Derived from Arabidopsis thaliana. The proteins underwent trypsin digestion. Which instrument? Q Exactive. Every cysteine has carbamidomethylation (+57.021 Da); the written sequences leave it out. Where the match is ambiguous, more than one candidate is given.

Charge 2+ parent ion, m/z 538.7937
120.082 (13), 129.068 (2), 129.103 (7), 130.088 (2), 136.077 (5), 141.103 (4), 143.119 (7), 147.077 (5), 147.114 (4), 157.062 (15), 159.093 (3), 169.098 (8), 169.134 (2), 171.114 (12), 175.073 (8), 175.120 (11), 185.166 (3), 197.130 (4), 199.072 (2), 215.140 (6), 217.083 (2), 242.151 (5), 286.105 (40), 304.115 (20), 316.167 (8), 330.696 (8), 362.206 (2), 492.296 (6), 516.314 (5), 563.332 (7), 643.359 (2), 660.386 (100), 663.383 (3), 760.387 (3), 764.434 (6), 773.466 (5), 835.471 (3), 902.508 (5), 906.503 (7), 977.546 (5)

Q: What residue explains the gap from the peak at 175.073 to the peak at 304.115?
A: Observed 129.042, residue mass 129.043, matched to glutamate (E).

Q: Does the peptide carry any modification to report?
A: None.

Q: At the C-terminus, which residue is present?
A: R = arginine.

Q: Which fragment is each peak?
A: 175.120 = y1 +R | 492.296 = y4 +FIG | 563.332 = y5 +A | 660.386 = y6 +P | 330.696 = y6++ | 773.466 = y7 +I | 902.508 = y8 +E | 175.073 = b2 +SS | 304.115 = b3 +E | 643.359 = y6-NH3 | 157.062 = b2-H2O | 286.105 = b3-H2O | 147.077 = a2 | 141.103 = int(PA-CO) | 143.119 = int(IG-CO) | 169.098 = int(PA) | 171.114 = int(IG) | 199.072 = int(SE-H2O) | 217.083 = int(SE) | 316.167 = int(PAF) | 120.082 = imm F

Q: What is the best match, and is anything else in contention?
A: SSEIPAFIGR
Certainty: 0.99
Other candidates: -

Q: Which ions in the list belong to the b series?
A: b2 and b3.

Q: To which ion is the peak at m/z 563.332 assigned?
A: The signal at m/z 563.332 corresponds to y5, namely the last 5 residues (AFIGR), charge 1+.